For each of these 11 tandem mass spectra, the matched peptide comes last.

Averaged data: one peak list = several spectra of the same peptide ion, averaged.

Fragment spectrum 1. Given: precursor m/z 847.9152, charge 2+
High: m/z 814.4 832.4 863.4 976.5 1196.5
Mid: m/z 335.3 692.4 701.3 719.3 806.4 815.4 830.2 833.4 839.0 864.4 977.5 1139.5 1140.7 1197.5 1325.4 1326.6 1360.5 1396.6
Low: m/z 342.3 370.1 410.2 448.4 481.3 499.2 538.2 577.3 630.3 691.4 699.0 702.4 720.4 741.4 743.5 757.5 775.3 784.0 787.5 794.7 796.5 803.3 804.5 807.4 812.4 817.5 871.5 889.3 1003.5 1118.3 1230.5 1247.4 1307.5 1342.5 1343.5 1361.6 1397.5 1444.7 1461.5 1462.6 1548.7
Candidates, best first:
- AGGLAEGYLGNDELTSK (confidence 99%)
Monoisotopic mass: 1693.8159 Da
Protein match: L-2-aminoadipate reductase (lys1, P40976)
Interpreted peaks:
335.3	y3
342.3	a5
370.1	b5
448.4	y4
481.3	b6-H2O
499.2	b6
538.2	b7-H2O
577.3	y5
692.4	y6
699.0	y13++
701.3	b8-H2O
702.4	b8-H2O isotope
719.3	b8
720.4	b8 isotope
784.0	y15++
806.4	y7
807.4	y7 isotope
812.4	y16++
814.4	b9-H2O
815.4	b9-H2O isotope
832.4	b9
833.4	b9 isotope
839.0	prec-H2O++
863.4	y8
864.4	y8 isotope
871.5	b10-H2O
889.3	b10
976.5	y9
977.5	y9 isotope
1003.5	b11
1139.5	y10
1140.7	y10 isotope
1196.5	y11
1197.5	y11 isotope
1230.5	b13-NH3
1247.4	b13
1307.5	y12-H2O
1325.4	y12
1326.6	y12 isotope
1342.5	b14-H2O
1343.5	b14-NH3
1360.5	b14
1361.6	b14 isotope
1396.6	y13
1397.5	y13 isotope
1444.7	b15-NH3

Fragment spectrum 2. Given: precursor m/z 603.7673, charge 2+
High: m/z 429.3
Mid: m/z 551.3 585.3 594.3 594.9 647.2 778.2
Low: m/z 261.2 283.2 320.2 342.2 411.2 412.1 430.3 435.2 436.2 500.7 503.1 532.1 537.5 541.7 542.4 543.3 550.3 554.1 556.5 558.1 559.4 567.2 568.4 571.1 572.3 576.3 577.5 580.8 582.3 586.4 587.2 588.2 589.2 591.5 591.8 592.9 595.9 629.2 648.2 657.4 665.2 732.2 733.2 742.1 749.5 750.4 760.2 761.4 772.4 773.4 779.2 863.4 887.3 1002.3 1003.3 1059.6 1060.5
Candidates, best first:
- FGDDDDIPANK (confidence 99%)
Monoisotopic mass: 1205.5200 Da
Protein match: Transcription initiation factor TFIID subunit 4 (taf4, Q9P7S4)
Interpreted peaks:
261.2	y2
320.2	b3
429.3	y4
430.3	y4 isotope
435.2	b4
436.2	b4 isotope
532.1	b5-H2O
542.4	y5
543.3	y5 isotope
550.3	b5
594.9	prec-H2O++
647.2	b6-H2O
648.2	b6-H2O isotope
657.4	y6
665.2	b6
760.2	b7-H2O
772.4	y7
773.4	y7 isotope
778.2	b7
779.2	b7 isotope

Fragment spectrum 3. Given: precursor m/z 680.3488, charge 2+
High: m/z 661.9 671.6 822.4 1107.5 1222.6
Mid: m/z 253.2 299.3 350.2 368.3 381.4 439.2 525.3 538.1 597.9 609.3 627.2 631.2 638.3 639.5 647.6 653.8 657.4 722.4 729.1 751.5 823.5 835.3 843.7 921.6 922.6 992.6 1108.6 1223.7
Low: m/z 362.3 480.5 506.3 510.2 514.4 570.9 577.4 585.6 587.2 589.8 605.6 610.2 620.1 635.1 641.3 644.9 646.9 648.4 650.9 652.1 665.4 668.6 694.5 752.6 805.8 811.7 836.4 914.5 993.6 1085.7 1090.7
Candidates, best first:
- HDDAVALLYSGAK (confidence 99%)
Monoisotopic mass: 1358.6830 Da
Protein match: Golgi to ER traffic protein 4 (get4, O74432)
Interpreted peaks:
253.2	b2
350.2	b3-H2O
362.3	y4
439.2	b4
510.2	a5
525.3	y5
538.1	b5
609.3	b6
610.2	b6 isotope
638.3	y6
671.6	prec-H2O++
722.4	b7
751.5	y7
752.6	y7 isotope
822.4	y8
823.5	y8 isotope
921.6	y9
922.6	y9 isotope
992.6	y10
993.6	y10 isotope
1085.7	b10
1107.5	y11
1108.6	y11 isotope
1222.6	y12
1223.7	y12 isotope

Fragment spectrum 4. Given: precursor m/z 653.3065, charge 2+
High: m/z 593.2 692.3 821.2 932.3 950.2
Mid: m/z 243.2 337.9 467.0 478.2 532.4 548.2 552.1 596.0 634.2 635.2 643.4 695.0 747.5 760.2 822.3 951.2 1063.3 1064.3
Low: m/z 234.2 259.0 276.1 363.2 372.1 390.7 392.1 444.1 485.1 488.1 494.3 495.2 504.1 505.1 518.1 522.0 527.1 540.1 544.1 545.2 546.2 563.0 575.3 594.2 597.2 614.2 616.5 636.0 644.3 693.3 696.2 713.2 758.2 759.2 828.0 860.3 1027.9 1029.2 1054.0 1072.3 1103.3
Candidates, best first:
- ELLEEVDDESK (confidence 99%)
Monoisotopic mass: 1304.5984 Da
Protein match: UPF0654 protein C869.09 (SPAC869.09, Q9URZ2)
Interpreted peaks:
234.2	y2
243.2	b2
363.2	y3
478.2	y4
485.1	b4
532.4	y9++
575.3	y5-H2O
593.2	y5
594.2	y5 isotope
614.2	b5
692.3	y6
693.3	y6 isotope
713.2	b6
821.2	y7
822.3	y7 isotope
950.2	y8
951.2	y8 isotope
1063.3	y9
1064.3	y9 isotope
1072.3	b9

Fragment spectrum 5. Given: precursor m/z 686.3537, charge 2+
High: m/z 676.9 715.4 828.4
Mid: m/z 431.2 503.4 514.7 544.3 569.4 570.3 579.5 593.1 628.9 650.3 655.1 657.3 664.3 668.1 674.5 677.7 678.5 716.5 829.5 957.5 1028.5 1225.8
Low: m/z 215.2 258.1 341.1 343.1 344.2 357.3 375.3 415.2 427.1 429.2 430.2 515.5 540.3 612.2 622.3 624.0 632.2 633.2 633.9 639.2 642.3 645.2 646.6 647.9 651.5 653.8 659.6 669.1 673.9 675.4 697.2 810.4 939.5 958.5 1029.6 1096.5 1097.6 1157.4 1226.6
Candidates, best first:
- DVEAELPDKVEK (confidence 99%)
Monoisotopic mass: 1370.6929 Da
Protein match: Chromatin structure-remodeling complex subunit snf21 (snf21, Q9UTN6)
Interpreted peaks:
215.2	b2
258.1	y2-H2O
344.2	b3
357.3	y3-H2O
375.3	y3
415.2	b4
503.4	y4
544.3	b5
579.5	y10++
628.9	y11++
639.2	b6-H2O
657.3	b6
676.9	prec-H2O++
715.4	y6
716.5	y6 isotope
828.4	y7
829.5	y7 isotope
939.5	y8-H2O
957.5	y8
958.5	y8 isotope
1028.5	y9
1029.6	y9 isotope
1096.5	b10
1097.6	b10 isotope

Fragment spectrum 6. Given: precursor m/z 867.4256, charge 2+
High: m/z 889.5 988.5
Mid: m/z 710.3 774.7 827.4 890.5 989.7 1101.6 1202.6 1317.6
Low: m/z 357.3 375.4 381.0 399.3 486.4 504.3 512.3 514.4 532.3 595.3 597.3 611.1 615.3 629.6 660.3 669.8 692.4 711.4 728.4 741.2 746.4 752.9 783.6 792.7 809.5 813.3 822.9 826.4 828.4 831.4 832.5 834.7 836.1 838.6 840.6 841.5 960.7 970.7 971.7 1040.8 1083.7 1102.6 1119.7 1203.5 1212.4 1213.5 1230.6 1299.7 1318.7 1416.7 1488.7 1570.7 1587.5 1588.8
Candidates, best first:
- ESTVDTLVDNGVEEVK (confidence 99%)
Monoisotopic mass: 1732.8367 Da
Protein match: ADP-ribosylation factor GTPase-activating protein glo3 (glo3, Q10367)
Interpreted peaks:
357.3	y3-H2O
399.3	b4-H2O
504.3	y4
532.3	b5
615.3	b6-H2O
660.3	y6
728.4	b7-H2O
746.4	b7
827.4	b8-H2O
828.4	b8-H2O isotope
889.5	y8
890.5	y8 isotope
988.5	y9
1083.7	y10-H2O
1101.6	y10
1102.6	y10 isotope
1202.6	y11
1203.5	y11 isotope
1230.6	b12
1299.7	y12-H2O
1317.6	y12
1318.7	y12 isotope
1416.7	y13
1488.7	b14
1570.7	b15-NH3

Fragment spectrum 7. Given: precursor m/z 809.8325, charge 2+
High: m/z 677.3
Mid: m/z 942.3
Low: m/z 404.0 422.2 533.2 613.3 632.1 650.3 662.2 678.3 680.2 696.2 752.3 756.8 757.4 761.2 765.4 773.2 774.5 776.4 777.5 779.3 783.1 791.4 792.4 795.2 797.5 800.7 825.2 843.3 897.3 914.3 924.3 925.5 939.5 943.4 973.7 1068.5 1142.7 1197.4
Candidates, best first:
- EYEEEYVPEM(ox)ER (confidence 90%)
Monoisotopic mass: 1617.6505 Da
Protein match: GPN-loop GTPase 1 (SPBC119.15, O42906)
Interpreted peaks:
662.2	b5-H2O
677.3	y5
678.3	y5 isotope
776.4	y6
777.5	y6 isotope
825.2	b6-H2O
843.3	b6
914.3	a7
924.3	b7-H2O
939.5	y7
942.3	b7
943.4	b7 isotope
1068.5	y8

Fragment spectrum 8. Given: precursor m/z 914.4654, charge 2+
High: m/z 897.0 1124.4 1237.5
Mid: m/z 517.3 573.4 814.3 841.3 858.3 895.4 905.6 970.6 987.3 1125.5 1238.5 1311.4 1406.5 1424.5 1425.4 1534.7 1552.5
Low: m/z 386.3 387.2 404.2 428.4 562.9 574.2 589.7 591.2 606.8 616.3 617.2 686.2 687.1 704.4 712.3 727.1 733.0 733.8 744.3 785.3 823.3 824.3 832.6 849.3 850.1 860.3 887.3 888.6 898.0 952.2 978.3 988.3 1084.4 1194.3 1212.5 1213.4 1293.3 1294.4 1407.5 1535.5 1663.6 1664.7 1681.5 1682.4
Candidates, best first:
- EAYNLLHENQVIQEK (confidence 99%)
Monoisotopic mass: 1826.9163 Da
Protein match: SNF1-like protein kinase ssp2 (ssp2, O74536)
Interpreted peaks:
404.2	y3
517.3	y4
591.2	b5
606.8	b10++
616.3	y5
686.2	b6-H2O
687.1	b6-NH3
704.4	b6
727.1	y6-NH3
733.0	y12++
744.3	y6
814.3	y13++
823.3	b7-H2O
841.3	b7
850.1	y14++
858.3	y7
905.6	prec-H2O++
952.2	b8-H2O
987.3	y8
988.3	y8 isotope
1084.4	b9
1124.4	y9
1125.5	y9 isotope
1194.3	b10-H2O
1212.5	b10
1213.4	b10 isotope
1237.5	y10
1238.5	y10 isotope
1311.4	b11
1406.5	b12-H2O
1424.5	b12
1425.4	b12 isotope
1534.7	b13-H2O
1535.5	b13-H2O isotope
1552.5	b13
1663.6	b14-H2O
1681.5	b14
1682.4	b14 isotope

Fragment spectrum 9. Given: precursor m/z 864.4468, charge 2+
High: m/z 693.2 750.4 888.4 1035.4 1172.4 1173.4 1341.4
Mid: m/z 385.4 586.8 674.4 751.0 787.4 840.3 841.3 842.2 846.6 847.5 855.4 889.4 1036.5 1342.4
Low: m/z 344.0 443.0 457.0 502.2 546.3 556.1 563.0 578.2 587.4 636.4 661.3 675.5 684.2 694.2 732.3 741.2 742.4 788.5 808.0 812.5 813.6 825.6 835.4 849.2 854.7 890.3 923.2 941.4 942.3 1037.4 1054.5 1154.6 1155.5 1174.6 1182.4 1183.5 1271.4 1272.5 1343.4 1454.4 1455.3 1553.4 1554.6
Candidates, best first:
- IDDLVHFTLQNWAR (confidence 99%)
Monoisotopic mass: 1726.8791 Da
Protein match: Probable mitochondrial-processing peptidase subunit beta (qcr1, Q9P7X1)
Interpreted peaks:
344.0	b3
457.0	b4
546.3	y4
556.1	b5
586.8	y9++
636.4	y10++
674.4	y5
675.5	y5 isotope
693.2	b6
694.2	b6 isotope
750.4	y12++
787.4	y6
788.5	y6 isotope
808.0	y13++
840.3	b7
841.3	b7 isotope
855.4	prec-H2O++
888.4	y7
889.4	y7 isotope
923.2	b8-H2O
941.4	b8
942.3	b8 isotope
1035.4	y8
1036.5	y8 isotope
1054.5	b9
1154.6	a10 or y9-H2O
1155.5	y9-NH3
1172.4	y9
1173.4	y9 isotope
1182.4	b10
1183.5	b10 isotope
1271.4	y10
1272.5	y10 isotope

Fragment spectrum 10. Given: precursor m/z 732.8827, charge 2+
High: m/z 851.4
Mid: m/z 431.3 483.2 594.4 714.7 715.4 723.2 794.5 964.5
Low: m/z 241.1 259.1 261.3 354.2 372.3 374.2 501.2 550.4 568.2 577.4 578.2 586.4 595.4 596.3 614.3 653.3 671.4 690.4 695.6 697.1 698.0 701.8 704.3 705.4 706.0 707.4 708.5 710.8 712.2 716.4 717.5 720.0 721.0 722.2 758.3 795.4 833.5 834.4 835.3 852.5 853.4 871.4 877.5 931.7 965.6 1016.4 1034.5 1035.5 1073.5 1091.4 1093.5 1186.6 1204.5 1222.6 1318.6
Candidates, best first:
- ELEEIGSLYGLNK (confidence 99%)
Monoisotopic mass: 1463.7508 Da
Protein match: Carbamoyl phosphate synthase arginine-specific large chain, mitochondrial (arg4, O94313)
Interpreted peaks:
372.3	b3
374.2	y3
431.3	y4
483.2	b4-H2O
501.2	b4
586.4	a5
594.4	y5
595.4	y5 isotope
596.3	b5-H2O
614.3	b5
653.3	b6-H2O
671.4	b6
690.4	y6-NH3
707.4	y6
708.5	y6 isotope
758.3	b7
794.5	y7
795.4	y7 isotope
833.5	y8-H2O
834.4	y8-NH3
851.4	y8
852.5	y8 isotope
871.4	b8
964.5	y9
965.6	y9 isotope
1016.4	b9-H2O
1034.5	b9
1035.5	b9 isotope
1073.5	b10-H2O
1091.4	b10
1093.5	y10
1186.6	b11-H2O
1204.5	b11
1222.6	y11
1318.6	b12

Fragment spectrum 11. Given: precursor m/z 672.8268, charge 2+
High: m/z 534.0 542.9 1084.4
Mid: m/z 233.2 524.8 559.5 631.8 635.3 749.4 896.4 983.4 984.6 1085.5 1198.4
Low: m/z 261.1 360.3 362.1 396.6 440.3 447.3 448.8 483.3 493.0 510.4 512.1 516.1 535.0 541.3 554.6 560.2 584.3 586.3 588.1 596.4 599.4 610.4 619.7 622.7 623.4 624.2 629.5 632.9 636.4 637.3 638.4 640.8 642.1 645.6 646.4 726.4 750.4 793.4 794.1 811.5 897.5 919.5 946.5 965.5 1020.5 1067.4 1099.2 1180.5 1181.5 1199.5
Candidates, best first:
- FITSM(ox)NTSSNVK (confidence 99%)
Monoisotopic mass: 1343.6391 Da
Protein match: Post-transcriptional regulator mkt1 (mkt1, Q9UTN2)
Interpreted peaks:
233.2	a2
261.1	b2
360.3	y3
362.1	b3
447.3	y4
448.8	y8++
534.0	y5
535.0	y5 isotope
542.9	y10++
596.4	b5
599.4	y11++
635.3	y6
636.4	y6 isotope
749.4	y7
750.4	y7 isotope
793.4	b7-H2O
811.5	b7
896.4	y8
897.5	y8 isotope
965.5	y9-H2O
983.4	y9
984.6	y9 isotope
1067.4	y10-NH3
1084.4	y10
1085.5	y10 isotope
1181.5	b11-NH3
1198.4	b11
1199.5	b11 isotope

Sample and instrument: The sample analysed here came from Schizosaccharomyces pombe. Fragmented using CID. The fragment scans are low resolution (about ±0.5 m/z).